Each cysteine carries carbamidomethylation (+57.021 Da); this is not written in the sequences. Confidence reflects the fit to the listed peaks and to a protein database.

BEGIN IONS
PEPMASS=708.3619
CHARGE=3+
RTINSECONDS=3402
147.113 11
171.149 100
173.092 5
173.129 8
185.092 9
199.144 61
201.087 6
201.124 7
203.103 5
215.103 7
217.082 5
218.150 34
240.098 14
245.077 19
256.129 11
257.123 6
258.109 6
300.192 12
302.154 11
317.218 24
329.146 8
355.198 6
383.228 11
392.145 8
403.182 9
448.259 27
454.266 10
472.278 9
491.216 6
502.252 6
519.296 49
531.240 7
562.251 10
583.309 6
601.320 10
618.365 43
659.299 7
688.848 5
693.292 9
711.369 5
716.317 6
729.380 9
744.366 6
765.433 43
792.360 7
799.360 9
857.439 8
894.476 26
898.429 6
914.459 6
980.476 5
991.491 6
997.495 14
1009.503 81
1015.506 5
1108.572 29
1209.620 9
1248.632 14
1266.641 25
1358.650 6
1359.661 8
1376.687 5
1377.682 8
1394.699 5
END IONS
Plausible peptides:
  VVTTAEQQGTVDEFVAMVAK - 99%
Theoretical neutral mass: 2122.0616 Da
Error: +1.1 ppm
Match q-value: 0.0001
Source protein: Leucine--tRNA ligase (leuS, P73274)
Organism: Synechocystis sp.
Ion assignments:
y1	147.11
a2	171.15
internal TA	173.09
internal TT-H2O	185.09
b2	199.14
internal AE	201.09
y2-NH3	201.12
internal TT	203.10
internal VD	215.10
internal DE-CO	217.08
y2	218.15
internal EQ-H2O	240.10
internal DE	245.08
internal QQ	257.12
internal EQ	258.11
b3	300.19
internal VAM	302.15
y3	317.22
internal AEQ	329.15
b4-H2O	383.23
internal DEF	392.15
internal TTAE	403.18
y4	448.26
b5-H2O	454.27
b5	472.28
internal VDEF	491.22
y5	519.30
b6-H2O	583.31
b6	601.32
y6	618.37
y13-H2O++	688.85
b7-H2O	711.37
b7	729.38
y7	765.43
b8	857.44
y8	894.48
b9	914.46
y9-H2O	991.49
b10-H2O	997.50
y9	1009.50
b10	1015.51
y10	1108.57
y11	1209.62
y12-H2O	1248.63
y12	1266.64
b13	1358.65
b13 13C	1359.66
y13-H2O	1376.69
y13-NH3	1377.68
y13	1394.70

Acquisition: Origin (species): Synechocystis sp. PCC 6803 substr. GT-I. The protease used was trypsin. Instrument = Q Exactive HF; fragmentation = HCD.